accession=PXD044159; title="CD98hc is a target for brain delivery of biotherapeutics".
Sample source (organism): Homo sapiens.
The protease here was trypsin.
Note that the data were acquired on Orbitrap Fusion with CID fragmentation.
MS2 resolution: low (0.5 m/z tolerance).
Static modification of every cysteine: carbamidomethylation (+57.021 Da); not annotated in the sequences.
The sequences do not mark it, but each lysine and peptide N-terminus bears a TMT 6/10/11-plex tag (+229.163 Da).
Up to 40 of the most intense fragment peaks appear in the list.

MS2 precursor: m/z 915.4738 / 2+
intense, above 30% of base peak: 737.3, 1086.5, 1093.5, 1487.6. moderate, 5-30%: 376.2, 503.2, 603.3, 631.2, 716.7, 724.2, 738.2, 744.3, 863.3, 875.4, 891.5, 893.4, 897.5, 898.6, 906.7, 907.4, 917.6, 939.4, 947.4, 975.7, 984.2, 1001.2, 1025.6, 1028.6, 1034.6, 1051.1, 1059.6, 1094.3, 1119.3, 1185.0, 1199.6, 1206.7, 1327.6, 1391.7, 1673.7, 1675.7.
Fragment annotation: 737.3: y_6; 939.4: y_8 +SD; 1086.5: y_9 +F; 1199.6: y_10 +I; 1327.6: y_11 +Q; 1487.6: y_12 +C; 503.2: b_2 +LC; 631.2: b_3 +Q; 891.5: b_5 +IF; 1093.5: b_7 +SD; 1206.7: b_8 +L; 1391.7: b_10 +NA; 603.3: a_3; 744.3: b_4 or y_12++; 906.7: p-H2O++; 907.4: p-NH3++; 738.2: y_6 isotope; 1094.3: b_7 isotope
Rank 1: LCQIFSDLNATYR (confidence 99%)
Elemental formula: C78[13C]4H129N20[15N]O24S
Monoisotopic mass: 1828.9345 Da
Mass error: -0.8 ppm
Share of listed intensity explained: 59%
Bond coverage: 8 of 12
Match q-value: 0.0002
Taxon: Homo sapiens